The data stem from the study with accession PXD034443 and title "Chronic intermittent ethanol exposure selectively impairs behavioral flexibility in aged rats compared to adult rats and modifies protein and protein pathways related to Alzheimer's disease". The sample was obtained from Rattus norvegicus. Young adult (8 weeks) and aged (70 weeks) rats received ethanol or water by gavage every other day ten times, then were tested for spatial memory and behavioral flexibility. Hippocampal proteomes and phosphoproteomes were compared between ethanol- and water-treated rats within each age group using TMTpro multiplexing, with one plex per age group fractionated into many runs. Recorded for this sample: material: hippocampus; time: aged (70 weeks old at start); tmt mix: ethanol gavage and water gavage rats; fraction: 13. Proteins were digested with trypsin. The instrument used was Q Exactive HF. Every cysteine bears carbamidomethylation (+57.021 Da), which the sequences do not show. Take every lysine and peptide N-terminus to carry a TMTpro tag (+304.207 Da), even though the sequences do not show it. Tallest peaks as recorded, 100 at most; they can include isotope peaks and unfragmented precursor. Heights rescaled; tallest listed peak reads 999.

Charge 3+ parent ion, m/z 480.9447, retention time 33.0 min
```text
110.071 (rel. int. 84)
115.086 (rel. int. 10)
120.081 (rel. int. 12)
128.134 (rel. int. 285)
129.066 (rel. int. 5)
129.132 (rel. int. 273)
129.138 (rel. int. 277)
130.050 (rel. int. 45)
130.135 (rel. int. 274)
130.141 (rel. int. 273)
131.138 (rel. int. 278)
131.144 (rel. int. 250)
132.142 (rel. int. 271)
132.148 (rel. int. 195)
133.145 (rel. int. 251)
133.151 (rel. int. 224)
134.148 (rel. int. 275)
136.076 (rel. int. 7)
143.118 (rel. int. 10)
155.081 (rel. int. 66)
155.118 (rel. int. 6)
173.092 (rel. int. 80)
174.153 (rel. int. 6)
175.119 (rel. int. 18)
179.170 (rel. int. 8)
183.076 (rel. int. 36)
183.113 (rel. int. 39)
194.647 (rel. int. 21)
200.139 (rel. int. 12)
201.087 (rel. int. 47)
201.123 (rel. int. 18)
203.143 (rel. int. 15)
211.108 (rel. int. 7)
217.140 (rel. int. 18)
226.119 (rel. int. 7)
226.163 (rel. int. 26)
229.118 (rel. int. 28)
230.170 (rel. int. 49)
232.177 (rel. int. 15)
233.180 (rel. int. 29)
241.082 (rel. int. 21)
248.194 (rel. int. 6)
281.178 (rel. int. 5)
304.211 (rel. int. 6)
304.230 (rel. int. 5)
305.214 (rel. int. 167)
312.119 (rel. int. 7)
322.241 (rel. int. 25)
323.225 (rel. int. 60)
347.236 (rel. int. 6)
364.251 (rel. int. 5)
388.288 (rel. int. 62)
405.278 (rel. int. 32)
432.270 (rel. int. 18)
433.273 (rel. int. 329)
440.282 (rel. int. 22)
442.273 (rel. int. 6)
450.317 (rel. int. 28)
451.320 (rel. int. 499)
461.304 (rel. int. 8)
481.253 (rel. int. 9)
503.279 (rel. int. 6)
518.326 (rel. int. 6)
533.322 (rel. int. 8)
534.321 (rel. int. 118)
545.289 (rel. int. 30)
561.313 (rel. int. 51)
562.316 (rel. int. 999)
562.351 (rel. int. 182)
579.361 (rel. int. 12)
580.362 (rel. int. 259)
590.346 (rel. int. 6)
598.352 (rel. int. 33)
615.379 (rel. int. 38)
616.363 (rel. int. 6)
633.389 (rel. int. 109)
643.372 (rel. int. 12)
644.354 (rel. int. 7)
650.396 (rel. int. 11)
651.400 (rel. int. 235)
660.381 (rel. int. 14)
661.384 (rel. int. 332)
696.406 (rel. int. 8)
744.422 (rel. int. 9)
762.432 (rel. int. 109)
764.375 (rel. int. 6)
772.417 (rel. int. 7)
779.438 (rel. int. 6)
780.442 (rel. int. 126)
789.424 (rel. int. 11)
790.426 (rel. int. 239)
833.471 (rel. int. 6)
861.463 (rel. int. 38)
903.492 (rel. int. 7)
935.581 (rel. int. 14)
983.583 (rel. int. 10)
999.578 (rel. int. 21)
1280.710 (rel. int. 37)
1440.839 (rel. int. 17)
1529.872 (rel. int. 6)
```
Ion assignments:
ion	m/z
y1	451.320
y1^2	226.163
y2	580.362
y3	651.400
y4	780.442
b1	433.273
b2	562.316
b3	661.384
b4	790.426
b5	861.463
y2-18	562.351
y4-18	762.432
b2-17	545.289
b3-18	643.372
b3-17	644.354
b4-18	772.417
a1	405.278
a2	534.321
a3	633.389
a5	833.471
EA-28 internal	173.092
EA-18 internal	183.076
EA internal	201.087
EV-28 internal	201.123
EV-18 internal	211.108
EV internal	229.118
whole tag	305.214
reporter	128.134
reporter	129.132
reporter	129.138
reporter	130.135
reporter	130.141
reporter	131.138
reporter	131.144
reporter	132.142
reporter	132.148
reporter	133.145
reporter	133.151
reporter	134.148
Putative peptide: QEVEAEK [confident, 99%]
Theoretical neutral mass: 1439.8117 Da | Precursor mass error: +0.4 ppm | Explained intensity: 86% | Bonds covered: 6 of 6 | Order taken from the database: none